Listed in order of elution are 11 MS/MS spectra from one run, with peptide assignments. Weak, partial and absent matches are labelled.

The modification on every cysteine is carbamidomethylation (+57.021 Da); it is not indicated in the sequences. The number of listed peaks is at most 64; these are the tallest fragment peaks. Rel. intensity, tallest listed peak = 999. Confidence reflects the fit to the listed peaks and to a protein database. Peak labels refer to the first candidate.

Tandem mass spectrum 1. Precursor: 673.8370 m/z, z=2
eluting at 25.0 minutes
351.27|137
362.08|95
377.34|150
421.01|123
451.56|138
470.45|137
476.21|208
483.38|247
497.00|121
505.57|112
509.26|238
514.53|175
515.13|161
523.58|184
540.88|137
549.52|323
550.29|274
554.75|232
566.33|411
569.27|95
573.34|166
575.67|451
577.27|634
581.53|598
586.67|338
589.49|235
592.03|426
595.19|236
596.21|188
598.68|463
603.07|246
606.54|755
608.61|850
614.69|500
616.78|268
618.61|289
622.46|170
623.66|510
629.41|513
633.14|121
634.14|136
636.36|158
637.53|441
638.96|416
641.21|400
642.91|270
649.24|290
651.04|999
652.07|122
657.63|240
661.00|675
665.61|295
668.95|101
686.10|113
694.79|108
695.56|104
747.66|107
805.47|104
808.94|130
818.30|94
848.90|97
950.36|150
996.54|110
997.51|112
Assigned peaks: none
Ranked matches: unidentified
Precursor neutral mass: 1345.659 Da

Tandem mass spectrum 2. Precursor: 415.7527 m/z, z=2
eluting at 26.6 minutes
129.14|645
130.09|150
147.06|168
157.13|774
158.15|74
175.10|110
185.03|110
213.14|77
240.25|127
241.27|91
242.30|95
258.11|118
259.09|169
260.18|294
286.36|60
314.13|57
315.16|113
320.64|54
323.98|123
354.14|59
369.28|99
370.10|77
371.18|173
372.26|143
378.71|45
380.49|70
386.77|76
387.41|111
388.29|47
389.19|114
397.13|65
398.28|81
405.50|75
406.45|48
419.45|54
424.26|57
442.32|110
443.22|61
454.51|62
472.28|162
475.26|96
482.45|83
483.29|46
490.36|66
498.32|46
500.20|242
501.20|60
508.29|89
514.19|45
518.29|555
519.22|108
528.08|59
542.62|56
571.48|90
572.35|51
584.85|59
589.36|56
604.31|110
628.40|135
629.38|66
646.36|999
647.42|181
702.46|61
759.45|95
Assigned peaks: none
Ranked matches: unknown
Precursor neutral mass: 829.491 Da

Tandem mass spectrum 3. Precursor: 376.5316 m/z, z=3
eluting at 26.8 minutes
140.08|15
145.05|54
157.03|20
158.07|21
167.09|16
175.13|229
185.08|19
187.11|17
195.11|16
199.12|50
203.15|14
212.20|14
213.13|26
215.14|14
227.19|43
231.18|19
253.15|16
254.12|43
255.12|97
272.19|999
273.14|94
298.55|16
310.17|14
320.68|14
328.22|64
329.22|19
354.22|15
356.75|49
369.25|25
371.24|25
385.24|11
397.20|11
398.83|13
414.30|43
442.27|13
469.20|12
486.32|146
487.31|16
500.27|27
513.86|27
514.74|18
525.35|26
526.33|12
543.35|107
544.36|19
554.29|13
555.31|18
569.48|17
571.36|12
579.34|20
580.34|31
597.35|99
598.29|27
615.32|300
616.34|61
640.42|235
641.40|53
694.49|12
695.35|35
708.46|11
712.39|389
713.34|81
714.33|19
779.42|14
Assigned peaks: none
Ranked matches: unidentified
Precursor neutral mass: 1126.573 Da

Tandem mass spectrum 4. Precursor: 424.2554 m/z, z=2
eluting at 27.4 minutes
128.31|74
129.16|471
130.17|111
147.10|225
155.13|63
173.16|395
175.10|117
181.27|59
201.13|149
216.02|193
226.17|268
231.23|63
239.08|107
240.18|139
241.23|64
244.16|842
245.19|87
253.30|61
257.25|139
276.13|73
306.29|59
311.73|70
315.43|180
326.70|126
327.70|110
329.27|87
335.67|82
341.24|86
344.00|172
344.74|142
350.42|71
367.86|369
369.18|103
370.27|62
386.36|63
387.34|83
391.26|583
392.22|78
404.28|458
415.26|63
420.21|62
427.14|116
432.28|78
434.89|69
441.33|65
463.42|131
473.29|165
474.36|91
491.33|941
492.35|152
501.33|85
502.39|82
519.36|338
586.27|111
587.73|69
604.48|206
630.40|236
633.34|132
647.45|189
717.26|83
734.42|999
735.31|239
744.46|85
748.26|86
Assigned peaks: 129.16 [y1-18], 147.10 [y1], 173.16 [a2], 201.13 [b2], 226.17 [y2-18], 244.16 [y2], 329.27 [b3], 367.86 [y6^2+], 391.26 [y3], 392.22 [y3 isotope], 415.26 [precursor-18^2+], 519.36 [y4], 586.27 [b5-18], 604.48 [b5], 630.40 [y5-17], 647.45 [y5], 734.42 [y6], 735.31 [y6 isotope]
Ranked matches: {"LSQKFPK": 0.95}
Monoisotopic mass: 846.4963 Da | Precursor neutral mass: 846.496 Da | Order taken from the database: none

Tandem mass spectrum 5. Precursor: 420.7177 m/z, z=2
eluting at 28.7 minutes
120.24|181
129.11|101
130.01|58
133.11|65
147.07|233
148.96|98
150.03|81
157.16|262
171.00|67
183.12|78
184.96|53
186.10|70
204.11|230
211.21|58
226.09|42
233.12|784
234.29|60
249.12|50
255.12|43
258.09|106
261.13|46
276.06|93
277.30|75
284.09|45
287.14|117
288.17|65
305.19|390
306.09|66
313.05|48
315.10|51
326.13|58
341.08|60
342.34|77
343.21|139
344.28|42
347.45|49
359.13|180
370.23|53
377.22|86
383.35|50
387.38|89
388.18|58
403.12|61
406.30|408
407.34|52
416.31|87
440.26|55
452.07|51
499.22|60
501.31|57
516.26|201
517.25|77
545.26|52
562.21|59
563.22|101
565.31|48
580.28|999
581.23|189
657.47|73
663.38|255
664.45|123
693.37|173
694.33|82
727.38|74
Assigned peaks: none
Ranked matches: no confident match
Precursor neutral mass: 839.421 Da

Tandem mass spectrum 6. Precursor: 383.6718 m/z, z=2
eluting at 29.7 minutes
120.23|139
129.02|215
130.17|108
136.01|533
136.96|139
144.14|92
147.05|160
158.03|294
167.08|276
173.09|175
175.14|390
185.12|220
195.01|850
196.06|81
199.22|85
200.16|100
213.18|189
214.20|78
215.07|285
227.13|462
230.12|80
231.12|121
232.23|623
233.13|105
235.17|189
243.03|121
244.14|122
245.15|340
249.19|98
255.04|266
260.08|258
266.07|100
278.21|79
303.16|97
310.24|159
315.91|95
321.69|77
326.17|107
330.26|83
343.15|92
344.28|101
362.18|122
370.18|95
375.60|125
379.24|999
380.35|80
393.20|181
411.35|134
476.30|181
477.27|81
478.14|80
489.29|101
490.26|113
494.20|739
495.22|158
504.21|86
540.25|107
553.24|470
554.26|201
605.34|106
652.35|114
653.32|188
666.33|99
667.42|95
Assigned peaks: none
Ranked matches: none found
Precursor neutral mass: 765.329 Da

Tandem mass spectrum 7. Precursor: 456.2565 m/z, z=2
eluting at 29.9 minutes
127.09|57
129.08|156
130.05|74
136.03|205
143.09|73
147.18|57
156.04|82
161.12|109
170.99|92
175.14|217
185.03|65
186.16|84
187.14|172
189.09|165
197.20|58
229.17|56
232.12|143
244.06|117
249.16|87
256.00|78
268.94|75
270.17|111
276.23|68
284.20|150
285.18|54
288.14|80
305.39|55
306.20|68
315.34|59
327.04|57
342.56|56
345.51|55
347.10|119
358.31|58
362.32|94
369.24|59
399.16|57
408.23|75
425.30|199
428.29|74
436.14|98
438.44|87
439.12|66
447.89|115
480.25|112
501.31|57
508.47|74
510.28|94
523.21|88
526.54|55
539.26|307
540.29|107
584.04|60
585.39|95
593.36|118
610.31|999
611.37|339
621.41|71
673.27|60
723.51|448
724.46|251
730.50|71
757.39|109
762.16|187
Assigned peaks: none
Ranked matches: none found
Precursor neutral mass: 910.498 Da

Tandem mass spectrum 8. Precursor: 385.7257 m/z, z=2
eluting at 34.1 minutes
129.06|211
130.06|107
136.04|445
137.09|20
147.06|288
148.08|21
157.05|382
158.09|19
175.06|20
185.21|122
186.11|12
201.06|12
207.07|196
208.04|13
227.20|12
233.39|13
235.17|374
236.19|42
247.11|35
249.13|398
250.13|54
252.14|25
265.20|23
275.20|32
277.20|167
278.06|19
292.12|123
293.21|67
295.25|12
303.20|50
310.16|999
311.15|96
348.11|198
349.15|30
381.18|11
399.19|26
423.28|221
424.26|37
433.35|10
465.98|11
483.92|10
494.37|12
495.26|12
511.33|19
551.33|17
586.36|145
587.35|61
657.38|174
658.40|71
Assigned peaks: none
Ranked matches: unknown
Precursor neutral mass: 769.437 Da

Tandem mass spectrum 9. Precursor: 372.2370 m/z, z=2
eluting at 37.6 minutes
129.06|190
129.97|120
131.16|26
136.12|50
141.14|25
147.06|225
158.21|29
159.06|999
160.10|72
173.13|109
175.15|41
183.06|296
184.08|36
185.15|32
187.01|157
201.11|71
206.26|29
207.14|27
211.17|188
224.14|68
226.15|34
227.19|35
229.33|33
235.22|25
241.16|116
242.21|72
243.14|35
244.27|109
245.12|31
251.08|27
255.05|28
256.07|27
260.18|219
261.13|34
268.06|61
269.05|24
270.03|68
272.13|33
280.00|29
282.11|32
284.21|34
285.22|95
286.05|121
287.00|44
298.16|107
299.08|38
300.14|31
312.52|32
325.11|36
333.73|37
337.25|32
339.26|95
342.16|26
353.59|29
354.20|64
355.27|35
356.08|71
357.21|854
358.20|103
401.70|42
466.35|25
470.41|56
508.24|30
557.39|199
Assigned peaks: 129.06 [y1-18], 147.06 [y1], 159.06 [a2], 187.01 [b2], 260.18 [y2], 339.26 [y3-18], 357.21 [y3], 358.20 [y3 isotope], 557.39 [y5]
Ranked matches: {"SVSLPLK": 0.80}
Precursor neutral mass: 742.459 Da

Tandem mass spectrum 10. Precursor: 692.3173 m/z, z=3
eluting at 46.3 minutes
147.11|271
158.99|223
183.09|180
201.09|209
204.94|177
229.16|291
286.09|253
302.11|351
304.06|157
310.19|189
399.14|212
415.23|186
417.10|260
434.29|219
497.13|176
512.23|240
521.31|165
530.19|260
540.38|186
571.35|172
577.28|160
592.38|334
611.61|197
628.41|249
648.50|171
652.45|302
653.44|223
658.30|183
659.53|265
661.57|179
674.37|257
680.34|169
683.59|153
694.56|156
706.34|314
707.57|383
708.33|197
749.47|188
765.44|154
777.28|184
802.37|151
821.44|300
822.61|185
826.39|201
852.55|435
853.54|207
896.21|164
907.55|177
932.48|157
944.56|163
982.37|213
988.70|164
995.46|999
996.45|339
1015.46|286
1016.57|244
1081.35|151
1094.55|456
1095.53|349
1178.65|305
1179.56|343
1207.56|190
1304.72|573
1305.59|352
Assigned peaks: none
Ranked matches: no reliable match
Precursor neutral mass: 2073.930 Da

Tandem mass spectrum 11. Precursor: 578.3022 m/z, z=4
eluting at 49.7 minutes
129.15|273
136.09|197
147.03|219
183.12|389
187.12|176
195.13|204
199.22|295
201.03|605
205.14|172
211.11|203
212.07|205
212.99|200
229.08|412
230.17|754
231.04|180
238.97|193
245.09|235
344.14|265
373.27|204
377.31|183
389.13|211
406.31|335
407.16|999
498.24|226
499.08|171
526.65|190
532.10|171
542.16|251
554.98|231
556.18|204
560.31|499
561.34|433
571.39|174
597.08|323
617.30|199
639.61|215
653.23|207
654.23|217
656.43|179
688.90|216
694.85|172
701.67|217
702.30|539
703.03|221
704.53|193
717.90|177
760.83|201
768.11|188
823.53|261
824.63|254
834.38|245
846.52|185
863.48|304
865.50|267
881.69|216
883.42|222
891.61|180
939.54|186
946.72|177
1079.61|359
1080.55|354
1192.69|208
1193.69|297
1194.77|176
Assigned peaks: none
Ranked matches: unidentified
Precursor neutral mass: 2309.180 Da

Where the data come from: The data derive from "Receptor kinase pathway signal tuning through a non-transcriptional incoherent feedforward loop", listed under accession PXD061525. The sample was sourced from Arabidopsis thaliana. The sample: treatment: CLE45 peptide; material: roots; dose: 20 nM; time: 3 h treatment; extract: anti-GFP immunoprecipitate, gel lane 15-250 kDa. The protease here was trypsin. For these measurements the instrument was Orbitrap Fusion. Fragment masses are of low resolution, good to about 0.5 m/z.